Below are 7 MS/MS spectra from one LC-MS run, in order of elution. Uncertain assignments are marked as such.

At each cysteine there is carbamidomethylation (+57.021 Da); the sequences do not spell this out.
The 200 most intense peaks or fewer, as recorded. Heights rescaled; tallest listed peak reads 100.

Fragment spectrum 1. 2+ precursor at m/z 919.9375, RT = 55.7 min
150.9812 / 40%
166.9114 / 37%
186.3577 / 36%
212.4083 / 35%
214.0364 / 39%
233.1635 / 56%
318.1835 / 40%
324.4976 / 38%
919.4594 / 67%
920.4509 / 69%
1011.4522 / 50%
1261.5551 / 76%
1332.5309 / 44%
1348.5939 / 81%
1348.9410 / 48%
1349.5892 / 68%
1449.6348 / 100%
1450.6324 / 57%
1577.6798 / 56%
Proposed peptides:
- LFGATSSYDENIYTTR selected as M+1: high
Formula: C81H120N20O29
Bonds covered: 6 of 15
Organism: Aspergillus brasiliensis
What each peak is: 233.1635 [a2], 318.1835 [b3], 1011.4522 [y8], 1261.5551 [y10], 1348.5939 [y11], 1349.5892 [y11 iso1], 1449.6348 [y12], 1450.6324 [y12 iso1], 1577.6798 [y14]

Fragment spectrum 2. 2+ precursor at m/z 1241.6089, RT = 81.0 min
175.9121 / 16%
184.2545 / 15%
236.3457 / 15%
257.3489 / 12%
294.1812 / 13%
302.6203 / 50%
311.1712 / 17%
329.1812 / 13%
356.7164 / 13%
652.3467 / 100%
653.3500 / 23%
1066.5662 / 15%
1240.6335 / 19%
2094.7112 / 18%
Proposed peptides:
- AGTVWVNSYNM[Oxidation]LSYQVPFGGFK selected as M+1: low
- AGTVW[Oxidation]VNSYNMLSYQVPFGGFK selected as M+1: very low
Same sequence; the site is what is uncertain.
What each peak is, assuming the first: 294.1812 [y2], 311.1712 [b4-H2O], 329.1812 [b4], 652.3467 [y6], 653.3500 [y6 iso1]

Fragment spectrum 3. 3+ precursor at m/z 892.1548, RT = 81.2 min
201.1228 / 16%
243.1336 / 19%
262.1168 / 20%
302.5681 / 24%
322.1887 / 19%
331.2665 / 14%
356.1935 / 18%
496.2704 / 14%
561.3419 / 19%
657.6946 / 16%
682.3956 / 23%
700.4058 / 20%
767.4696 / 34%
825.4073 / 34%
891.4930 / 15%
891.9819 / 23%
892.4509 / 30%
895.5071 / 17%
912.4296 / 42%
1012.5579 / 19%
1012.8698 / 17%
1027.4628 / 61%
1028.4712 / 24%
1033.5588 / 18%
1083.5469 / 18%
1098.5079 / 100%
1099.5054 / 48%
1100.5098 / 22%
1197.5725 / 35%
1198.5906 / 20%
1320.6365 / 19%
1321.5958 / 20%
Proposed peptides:
- LGNAIGKLPGLSIELVADSSTTDVFR selected as M+1: high
Formula: C118H197N31O39
Bonds covered: 10 of 25
Organism: Aspergillus brasiliensis
What each peak is: 201.1228 [internal-LS], 243.1336 [internal-IE], 322.1887 [y2], 356.1935 [b4], 561.3419 [b12^2+], 682.3956 [b14^2+], 767.4696 [b8], 825.4073 [y7], 912.4296 [y8], 1027.4628 [y9], 1028.4712 [y9 iso1], 1098.5079 [y10], 1099.5054 [y10 iso1], 1100.5098 [y10 iso2], 1197.5725 [y11]

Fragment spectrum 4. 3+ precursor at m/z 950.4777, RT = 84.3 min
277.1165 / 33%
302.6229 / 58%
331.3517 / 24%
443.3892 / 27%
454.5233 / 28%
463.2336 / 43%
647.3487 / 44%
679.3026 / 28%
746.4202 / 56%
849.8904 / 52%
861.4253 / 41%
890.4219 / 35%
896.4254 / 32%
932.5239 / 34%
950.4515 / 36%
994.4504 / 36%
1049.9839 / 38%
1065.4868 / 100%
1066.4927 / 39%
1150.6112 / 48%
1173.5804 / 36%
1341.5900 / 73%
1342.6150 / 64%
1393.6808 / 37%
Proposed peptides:
- HAGVAQDSIDAFEINEAFSVVALANMK selected as M+2: high
Formula: C125H195N33O41S
Bonds covered: 10 of 26
Organism: Aspergillus brasiliensis
What each peak is: 277.1165 [internal-FE], 463.2336 [y4], 647.3487 [y6], 679.3026 [b7], 746.4202 [y7], 861.4253 [b9-H2O], 932.5239 [y9], 994.4504 [b10], 1065.4868 [b11], 1066.4927 [b11 iso1], 1150.6112 [y11], 1341.5900 [b13], 1342.6150 [b26-NH3^2+], 1393.6808 [y13]

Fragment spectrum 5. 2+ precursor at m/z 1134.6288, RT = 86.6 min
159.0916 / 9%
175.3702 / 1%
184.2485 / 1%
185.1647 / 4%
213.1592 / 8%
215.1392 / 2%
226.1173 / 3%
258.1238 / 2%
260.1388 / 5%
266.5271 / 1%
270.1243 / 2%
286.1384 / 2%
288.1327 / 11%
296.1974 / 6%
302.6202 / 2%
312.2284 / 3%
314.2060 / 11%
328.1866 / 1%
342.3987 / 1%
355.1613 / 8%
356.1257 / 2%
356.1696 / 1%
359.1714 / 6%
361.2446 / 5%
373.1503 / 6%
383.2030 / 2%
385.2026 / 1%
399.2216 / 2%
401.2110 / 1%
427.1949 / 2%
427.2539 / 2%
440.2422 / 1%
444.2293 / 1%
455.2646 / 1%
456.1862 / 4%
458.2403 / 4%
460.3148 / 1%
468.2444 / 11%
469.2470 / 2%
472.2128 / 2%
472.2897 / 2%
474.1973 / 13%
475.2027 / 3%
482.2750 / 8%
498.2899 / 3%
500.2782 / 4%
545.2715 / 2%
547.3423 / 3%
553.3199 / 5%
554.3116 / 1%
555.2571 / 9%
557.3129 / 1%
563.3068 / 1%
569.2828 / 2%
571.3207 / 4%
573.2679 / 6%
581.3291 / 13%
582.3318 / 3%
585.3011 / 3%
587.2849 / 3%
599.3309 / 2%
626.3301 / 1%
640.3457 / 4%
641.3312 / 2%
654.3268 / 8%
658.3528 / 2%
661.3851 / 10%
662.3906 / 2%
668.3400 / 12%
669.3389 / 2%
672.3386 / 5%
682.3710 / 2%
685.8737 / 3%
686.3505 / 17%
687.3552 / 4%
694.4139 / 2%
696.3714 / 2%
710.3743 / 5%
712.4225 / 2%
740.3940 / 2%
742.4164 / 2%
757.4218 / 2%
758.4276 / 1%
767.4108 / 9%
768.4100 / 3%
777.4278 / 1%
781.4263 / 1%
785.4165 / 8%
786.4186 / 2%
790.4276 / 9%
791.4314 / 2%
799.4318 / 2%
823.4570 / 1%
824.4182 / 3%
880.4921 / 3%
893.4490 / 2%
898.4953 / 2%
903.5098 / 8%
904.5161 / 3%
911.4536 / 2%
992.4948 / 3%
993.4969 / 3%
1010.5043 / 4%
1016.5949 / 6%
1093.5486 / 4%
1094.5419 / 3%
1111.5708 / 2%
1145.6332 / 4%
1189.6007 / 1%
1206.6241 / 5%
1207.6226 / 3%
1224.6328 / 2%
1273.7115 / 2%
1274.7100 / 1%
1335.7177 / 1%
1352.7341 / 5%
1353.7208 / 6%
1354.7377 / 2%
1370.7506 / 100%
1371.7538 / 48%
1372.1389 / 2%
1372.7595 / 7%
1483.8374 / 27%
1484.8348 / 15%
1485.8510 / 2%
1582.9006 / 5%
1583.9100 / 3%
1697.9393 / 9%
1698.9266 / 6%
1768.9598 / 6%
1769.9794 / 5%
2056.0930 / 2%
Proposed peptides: no reliable match

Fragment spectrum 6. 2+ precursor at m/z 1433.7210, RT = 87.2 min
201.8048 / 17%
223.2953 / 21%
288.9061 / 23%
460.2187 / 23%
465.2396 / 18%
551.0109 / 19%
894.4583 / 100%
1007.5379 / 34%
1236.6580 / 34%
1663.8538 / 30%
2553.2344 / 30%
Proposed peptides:
- DIPTFNDAQSIADQITQLPTDYASIK selected as M+1: low
What each peak is: 460.2187 [internal-PTFN], 894.4583 [y8], 1007.5379 [y9], 1236.6580 [y11], 1663.8538 [y15]

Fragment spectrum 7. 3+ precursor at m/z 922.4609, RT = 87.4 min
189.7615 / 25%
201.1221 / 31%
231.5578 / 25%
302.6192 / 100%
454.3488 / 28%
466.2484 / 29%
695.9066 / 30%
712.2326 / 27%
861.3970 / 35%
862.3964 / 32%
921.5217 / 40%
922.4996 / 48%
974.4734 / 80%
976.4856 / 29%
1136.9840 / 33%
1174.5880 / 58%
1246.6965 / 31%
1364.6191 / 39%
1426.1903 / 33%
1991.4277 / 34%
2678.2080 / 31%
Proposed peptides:
- ITGM[Oxidation]LLEMDNTELLSLLEDEEALR selected as M+1: very low
- ITGMLLEM[Oxidation]DNTELLSLLEDEEALR selected as M+1: very low
Same sequence; the site is what is uncertain.
What each peak is, assuming the first: 861.3970 [y7], 862.3964 [y7 iso1], 974.4734 [y8], 1174.5880 [y10], 1364.6191 [b12]

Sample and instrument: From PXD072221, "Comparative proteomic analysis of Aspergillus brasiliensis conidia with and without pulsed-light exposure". This one is from Aspergillus brasiliensis CBS 101740. The sample: strain: CBS 101740; material: conidia; treatment: pulsed light; dose: 1.24 J/cm2. Protease used: trypsin. Spectra were acquired on Q Exactive HF.